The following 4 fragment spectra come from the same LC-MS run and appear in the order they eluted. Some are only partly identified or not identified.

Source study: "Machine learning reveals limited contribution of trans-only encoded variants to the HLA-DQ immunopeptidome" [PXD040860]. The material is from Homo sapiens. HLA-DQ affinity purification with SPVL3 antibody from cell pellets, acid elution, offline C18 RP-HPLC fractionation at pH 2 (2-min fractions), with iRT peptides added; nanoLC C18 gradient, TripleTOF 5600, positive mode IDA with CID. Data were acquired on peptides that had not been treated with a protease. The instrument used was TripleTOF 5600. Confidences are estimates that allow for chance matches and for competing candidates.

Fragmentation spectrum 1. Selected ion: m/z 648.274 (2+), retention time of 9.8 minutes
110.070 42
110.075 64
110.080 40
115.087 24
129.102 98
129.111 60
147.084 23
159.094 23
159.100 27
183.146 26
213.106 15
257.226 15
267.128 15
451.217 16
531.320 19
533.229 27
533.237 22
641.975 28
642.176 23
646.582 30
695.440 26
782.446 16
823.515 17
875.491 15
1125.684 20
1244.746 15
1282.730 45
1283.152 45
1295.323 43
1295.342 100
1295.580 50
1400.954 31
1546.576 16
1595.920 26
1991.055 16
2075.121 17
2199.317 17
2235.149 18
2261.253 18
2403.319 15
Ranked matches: not identified

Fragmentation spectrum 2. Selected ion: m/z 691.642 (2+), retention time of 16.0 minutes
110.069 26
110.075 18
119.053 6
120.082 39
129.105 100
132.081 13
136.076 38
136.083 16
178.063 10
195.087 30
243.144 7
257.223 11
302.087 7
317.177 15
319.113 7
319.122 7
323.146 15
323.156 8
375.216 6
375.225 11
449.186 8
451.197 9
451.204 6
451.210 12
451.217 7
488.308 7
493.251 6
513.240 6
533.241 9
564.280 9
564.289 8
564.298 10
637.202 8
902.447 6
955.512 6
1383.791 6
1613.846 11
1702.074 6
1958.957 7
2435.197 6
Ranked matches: unidentified

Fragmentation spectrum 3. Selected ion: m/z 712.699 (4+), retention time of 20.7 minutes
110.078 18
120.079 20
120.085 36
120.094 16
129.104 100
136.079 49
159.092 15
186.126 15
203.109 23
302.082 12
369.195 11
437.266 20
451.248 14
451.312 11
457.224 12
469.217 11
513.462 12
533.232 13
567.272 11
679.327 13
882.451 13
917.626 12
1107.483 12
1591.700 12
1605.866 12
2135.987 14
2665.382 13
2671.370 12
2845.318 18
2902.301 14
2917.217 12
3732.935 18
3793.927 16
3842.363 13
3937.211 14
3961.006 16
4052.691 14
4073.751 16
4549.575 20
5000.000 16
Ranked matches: no confident match

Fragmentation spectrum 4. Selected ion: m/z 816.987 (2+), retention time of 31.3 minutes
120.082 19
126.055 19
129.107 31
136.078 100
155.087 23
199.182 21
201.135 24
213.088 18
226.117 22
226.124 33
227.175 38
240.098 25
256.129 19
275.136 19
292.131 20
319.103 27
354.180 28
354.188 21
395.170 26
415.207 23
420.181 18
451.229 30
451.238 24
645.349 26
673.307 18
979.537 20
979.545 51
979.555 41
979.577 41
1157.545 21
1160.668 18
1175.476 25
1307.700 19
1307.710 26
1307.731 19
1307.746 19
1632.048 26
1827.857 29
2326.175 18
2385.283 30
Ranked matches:
* LLVNTLYTVRVAAVT (prob. 0.60)
* something unlisted (prob. 0.40)
Matched peaks: imm(Y) 136.078; a2 199.182; b2 227.175; y12-H2O++ 645.349; y9 979.555; y12 1307.731